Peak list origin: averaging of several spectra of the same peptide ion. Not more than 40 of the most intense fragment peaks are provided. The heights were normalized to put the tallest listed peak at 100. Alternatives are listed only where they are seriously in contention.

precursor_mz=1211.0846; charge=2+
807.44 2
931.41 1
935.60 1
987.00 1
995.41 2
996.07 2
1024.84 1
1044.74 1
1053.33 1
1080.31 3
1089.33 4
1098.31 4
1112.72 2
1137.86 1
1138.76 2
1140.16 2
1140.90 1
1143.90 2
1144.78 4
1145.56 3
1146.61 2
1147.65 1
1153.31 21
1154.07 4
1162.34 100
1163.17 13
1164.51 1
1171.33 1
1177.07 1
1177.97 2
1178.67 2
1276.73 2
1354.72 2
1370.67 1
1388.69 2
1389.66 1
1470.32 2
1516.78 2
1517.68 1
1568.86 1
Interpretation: SMDKDIIQVDKDKS(ph)FTLTEK
Probability: 0.50
Also possible: SMDKDIIQVDKDKSFT(ph)LTEK (confidence 0.25); SMDKDIIQVDKDKSFTLT(ph)EK (confidence 0.20)
Marked peaks under the best match: 807.44 is y7-H3PO4, 1178.67 is y10-H3PO4, 1089.33 is b19-H3PO4 2+, 1162.34 is precursor-H3PO4 2+

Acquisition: Sample from Plasmodium falciparum. The peptide ions were fragmented by CID. The fragment scans are low resolution (about ±0.5 m/z).